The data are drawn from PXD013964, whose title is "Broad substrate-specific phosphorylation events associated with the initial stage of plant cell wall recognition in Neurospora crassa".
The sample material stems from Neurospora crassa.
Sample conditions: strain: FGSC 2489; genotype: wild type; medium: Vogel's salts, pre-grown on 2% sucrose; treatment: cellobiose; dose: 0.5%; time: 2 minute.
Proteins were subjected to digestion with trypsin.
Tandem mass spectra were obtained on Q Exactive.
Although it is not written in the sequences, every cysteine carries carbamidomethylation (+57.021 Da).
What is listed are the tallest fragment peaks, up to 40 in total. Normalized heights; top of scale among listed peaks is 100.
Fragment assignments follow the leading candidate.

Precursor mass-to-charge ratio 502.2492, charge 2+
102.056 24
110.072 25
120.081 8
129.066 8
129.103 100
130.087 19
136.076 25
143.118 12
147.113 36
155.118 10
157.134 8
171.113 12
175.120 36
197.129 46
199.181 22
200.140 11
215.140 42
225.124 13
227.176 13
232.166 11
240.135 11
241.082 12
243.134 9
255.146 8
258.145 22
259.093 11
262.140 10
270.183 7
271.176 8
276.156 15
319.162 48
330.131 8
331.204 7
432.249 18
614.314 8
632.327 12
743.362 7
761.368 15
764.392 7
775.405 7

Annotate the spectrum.
102.06 -> a1, 129.10 -> y1-H2O, 130.09 -> y1-NH3, 147.11 -> y1, 215.14 -> a2, 225.12 -> b2-H2O, 243.13 -> b2, 262.14 -> y2, 319.16 -> y3, 330.13 -> internal-EEA, 432.25 -> y4, 614.31 -> y6-H2O, 632.33 -> y6, 743.36 -> y7-H2O, 761.37 -> y7

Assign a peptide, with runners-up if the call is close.
ELEEAIGDK, 0.99